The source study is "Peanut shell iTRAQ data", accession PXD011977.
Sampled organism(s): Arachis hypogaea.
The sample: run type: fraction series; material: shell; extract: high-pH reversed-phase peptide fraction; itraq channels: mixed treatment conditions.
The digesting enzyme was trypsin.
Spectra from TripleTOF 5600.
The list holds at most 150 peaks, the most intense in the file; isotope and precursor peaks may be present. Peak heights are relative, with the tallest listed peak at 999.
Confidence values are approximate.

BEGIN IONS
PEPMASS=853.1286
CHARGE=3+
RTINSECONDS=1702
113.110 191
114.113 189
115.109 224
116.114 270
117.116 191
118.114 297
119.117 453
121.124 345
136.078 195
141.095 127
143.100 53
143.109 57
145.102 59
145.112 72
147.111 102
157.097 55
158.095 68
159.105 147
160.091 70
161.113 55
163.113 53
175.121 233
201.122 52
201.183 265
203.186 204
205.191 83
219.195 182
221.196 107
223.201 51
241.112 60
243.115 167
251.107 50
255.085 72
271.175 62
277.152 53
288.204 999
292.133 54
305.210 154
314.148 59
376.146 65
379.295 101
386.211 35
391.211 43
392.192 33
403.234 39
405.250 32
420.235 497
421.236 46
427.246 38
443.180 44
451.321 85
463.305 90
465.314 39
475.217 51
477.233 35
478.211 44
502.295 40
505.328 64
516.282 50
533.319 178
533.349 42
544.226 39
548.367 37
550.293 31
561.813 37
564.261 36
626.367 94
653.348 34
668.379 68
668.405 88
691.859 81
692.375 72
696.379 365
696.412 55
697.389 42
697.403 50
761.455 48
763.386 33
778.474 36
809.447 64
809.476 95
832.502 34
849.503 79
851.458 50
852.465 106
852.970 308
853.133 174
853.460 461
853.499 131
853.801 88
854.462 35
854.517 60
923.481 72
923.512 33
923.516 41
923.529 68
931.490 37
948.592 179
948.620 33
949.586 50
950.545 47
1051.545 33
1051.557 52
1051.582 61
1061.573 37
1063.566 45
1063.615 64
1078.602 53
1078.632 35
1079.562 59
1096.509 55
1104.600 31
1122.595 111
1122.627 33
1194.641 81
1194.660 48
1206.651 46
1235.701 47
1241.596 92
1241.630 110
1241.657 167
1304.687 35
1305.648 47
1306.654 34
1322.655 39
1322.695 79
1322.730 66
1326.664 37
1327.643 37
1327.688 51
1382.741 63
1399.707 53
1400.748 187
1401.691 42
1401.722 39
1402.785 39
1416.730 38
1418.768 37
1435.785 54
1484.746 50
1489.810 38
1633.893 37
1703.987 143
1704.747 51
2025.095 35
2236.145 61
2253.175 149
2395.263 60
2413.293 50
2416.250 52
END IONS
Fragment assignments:
| m/z | ion |
|---|---|
| 451.321 | y1+ |
| 778.474 | y4+ |
| 948.592 | y6+ |
| 1063.615 | y7+ |
| 1194.660 | y8+ |
| 1322.730 | y9+ |
| 1435.785 | y10+ |
| 2025.095 | y15+ |
| 420.235 | b1+ |
| 533.319 | b2+ |
| 696.379 | b3+ |
| 809.476 | b4+ |
| 923.516 | b5+ |
| 1051.582 | b6+ |
| 1122.595 | b7+ |
| 1235.701 | b8+ |
| 761.455 | y4-NH3+ |
| 832.502 | y5-NH3+ |
| 1304.687 | y9-H2O+ |
| 653.348 | y9-NH3++ |
| 1418.768 | y10-NH3+ |
| 1489.810 | y11-NH3+ |
| 809.447 | y12-NH3++ |
| 1104.600 | b7-H2O+ |
| 505.328 | a2+ |
| 668.405 | a3+ |
| 314.148 | internal NQA |
| 136.078 | immonium Y |
| 113.110 | reporter ion |
| 114.113 | reporter ion |
| 115.109 | reporter ion |
| 116.114 | reporter ion |
| 117.116 | reporter ion |
| 118.114 | reporter ion |
| 119.117 | reporter ion |
| 421.236 | b1+ isotope |
Candidate: [iTRAQ8plex]-DLYINQAIQMDVAGNRK[iTRAQ8plex] - firm
Modified residues: an iTRAQ 8-plex tag on the N-terminus and an iTRAQ 8-plex tag on K17; Molecular formula: C97[13C]14H185N31[15N]2O33S; Calculated monoisotopic mass: 2556.3944 Da; Precursor error: -11.9 ppm; Explained intensity: 32%; Bonds covered: 13 of 16; Neutral mass: 2556.364 Da; Order not fixed by the main ion series: V12-A13, G14-R16